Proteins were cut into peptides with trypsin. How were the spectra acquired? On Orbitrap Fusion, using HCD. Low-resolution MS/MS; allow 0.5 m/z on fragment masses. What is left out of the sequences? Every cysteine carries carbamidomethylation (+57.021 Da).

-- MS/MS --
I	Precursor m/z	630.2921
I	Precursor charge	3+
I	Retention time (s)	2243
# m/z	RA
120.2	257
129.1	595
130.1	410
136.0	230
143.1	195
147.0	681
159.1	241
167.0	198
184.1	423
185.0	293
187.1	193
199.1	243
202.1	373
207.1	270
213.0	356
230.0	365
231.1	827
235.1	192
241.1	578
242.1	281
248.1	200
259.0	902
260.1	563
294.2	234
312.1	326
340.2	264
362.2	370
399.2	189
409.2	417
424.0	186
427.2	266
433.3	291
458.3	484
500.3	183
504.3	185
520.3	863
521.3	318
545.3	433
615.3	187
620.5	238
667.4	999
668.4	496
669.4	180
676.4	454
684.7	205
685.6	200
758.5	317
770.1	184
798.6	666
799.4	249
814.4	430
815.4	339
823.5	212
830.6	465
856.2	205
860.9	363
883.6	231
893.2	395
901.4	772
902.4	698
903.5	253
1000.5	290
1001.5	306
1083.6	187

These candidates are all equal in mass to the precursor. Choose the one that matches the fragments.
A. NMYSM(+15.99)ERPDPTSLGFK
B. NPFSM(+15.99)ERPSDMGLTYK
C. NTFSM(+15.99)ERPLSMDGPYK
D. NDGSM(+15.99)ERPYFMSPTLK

D
Compare the matched b and y ions: 6 for A, 1 for B, 3 for C and 15 for D.

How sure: 0.99
Matched peaks:
| m/z | ion |
|---|---|
| 147.0 | y1 |
| 458.3 | y4 |
| 545.3 | y5 |
| 676.4 | y6 |
| 823.5 | y7 |
| 1083.6 | y9 |
| 620.5 | y10^2 |
| 684.7 | y11^2 |
| 758.5 | y12^2 |
| 830.6 | y14^2 |
| 230.0 | b2 |
| 129.1 | y1-18 |
| 213.0 | b2-17 |
| 202.1 | a2 |
| 259.0 | a3 |
| 120.2 | imm. F |
| 136.0 | imm. Y |